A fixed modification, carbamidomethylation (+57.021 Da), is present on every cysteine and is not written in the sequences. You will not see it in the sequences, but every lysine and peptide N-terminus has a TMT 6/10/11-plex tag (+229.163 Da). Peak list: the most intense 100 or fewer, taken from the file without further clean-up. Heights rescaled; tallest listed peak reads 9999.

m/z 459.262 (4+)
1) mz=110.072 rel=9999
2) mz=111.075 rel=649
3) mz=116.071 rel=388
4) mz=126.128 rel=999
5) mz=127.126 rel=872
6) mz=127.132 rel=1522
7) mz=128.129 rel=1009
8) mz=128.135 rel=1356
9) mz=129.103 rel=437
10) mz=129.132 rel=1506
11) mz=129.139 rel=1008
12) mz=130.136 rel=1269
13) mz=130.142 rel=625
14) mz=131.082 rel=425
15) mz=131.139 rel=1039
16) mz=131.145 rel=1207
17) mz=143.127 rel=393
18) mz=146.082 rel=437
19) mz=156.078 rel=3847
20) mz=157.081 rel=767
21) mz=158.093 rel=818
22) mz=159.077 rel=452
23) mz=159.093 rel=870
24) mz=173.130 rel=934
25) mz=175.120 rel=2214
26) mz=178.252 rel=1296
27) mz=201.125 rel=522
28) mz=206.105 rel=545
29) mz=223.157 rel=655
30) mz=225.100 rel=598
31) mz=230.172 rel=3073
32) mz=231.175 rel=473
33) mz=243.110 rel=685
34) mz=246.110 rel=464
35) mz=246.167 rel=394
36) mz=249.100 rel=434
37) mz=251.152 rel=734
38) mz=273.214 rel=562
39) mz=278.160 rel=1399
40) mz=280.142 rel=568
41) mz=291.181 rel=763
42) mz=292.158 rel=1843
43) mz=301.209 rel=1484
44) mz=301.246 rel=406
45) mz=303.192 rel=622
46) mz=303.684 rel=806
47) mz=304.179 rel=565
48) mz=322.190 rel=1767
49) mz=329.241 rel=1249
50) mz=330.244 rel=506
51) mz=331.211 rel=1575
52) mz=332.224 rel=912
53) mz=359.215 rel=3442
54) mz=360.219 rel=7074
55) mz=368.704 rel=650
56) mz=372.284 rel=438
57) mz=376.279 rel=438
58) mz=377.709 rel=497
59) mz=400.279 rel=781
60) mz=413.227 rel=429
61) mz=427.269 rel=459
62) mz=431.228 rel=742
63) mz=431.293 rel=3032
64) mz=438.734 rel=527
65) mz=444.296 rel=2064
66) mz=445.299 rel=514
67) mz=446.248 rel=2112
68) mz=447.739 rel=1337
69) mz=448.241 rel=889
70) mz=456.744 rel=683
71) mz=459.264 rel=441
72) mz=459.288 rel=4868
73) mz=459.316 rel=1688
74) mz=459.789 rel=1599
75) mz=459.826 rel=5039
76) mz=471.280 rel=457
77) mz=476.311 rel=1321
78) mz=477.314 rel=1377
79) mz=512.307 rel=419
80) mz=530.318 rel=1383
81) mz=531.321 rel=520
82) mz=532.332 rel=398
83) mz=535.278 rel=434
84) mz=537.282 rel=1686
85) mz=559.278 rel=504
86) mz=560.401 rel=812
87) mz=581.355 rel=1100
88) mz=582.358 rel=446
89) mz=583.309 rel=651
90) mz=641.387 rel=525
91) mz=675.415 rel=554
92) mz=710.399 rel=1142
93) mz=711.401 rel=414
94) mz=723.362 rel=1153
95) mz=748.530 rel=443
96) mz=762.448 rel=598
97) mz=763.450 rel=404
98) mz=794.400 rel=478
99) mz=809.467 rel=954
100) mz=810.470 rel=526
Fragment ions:
y1 175.120
y3 331.211
y4 444.296
y5 581.355
y5++ 291.181
y6 710.399
y7 809.467
b1 301.209
b2 400.279
b5++ 377.709
b6++ 413.227
b7++ 456.744
y1-NH3 158.093
y4-NH3 427.269
b5-H2O++ 368.704
b7-H2O++ 447.739
a1 273.214
a2 372.284
precursor++++ 459.264
internal-SAS 246.110
H immonium 110.072
tag ion 230.172
reporter ion 126.128
reporter ion 127.126
reporter ion 127.132
reporter ion 128.129
reporter ion 128.135
reporter ion 129.132
reporter ion 129.139
reporter ion 130.136
reporter ion 130.142
reporter ion 131.139
reporter ion 131.145
H immonium isotope 111.075
tag ion isotope 231.175
y4 isotope 445.299
b7-H2O++ isotope 448.241
y5 isotope 582.358
y6 isotope 711.401
y7 isotope 810.470
Hits:
- AVNH(ox)SASLVEHLGVR [30%]
- something unlisted [70%]
Neutral mass: 1833.019 Da

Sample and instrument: The material is from Desulfitobacterium hafniense DCB-2. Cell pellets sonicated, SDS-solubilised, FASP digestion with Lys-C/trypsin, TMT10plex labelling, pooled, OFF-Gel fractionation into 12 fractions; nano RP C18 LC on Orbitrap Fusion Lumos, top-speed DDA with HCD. Experimental condition: strain: DCB-2; material: cells; extract: OFF-Gel peptide fraction; fraction: 10. Protease used: trypsin. Spectra were acquired by HCD fragmentation; the instrument was Orbitrap Fusion Lumos.